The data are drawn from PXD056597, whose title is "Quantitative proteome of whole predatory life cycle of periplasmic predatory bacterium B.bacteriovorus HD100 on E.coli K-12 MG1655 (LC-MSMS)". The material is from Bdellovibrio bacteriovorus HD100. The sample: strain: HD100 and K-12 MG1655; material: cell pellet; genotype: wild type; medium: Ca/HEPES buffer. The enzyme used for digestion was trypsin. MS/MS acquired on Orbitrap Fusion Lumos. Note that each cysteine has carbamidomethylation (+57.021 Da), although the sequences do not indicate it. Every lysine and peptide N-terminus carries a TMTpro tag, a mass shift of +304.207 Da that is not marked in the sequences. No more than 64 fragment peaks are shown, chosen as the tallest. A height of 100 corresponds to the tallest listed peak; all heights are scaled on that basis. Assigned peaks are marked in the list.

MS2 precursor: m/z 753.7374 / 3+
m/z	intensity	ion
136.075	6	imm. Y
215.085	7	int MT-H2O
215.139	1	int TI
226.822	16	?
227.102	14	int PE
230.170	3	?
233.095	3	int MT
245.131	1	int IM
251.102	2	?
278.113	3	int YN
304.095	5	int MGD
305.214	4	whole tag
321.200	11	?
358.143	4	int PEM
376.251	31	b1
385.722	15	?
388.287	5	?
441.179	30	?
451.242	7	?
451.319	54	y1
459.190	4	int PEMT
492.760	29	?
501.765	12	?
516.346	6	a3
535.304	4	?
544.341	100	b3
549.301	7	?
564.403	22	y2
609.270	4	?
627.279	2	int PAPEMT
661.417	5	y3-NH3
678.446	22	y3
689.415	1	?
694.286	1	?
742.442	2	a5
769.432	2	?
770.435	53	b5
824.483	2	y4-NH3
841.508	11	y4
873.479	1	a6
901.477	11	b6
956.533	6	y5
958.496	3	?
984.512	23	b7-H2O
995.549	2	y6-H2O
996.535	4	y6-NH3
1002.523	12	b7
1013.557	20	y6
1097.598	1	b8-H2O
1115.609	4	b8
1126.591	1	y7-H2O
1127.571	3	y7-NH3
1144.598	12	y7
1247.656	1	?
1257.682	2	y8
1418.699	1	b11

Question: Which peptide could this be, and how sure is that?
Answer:
1) APAPEMTIMGDYNLK (0.99)

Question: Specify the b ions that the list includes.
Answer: b1, b3, b5, b6, b7, b8 and b11.

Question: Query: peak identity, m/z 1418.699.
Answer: That's b11 at m/z 1418.699, in other words the first 11 residues (APAPEMTIMGD), charge 1+.

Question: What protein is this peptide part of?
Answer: Outer membrane beta-barrel domain-containing protein (Bd0828, Q6MPM0), residues 123 to 137.

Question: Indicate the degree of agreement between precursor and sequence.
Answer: The calculated m/z comes out at 753.7385, for an error of -1.4 ppm.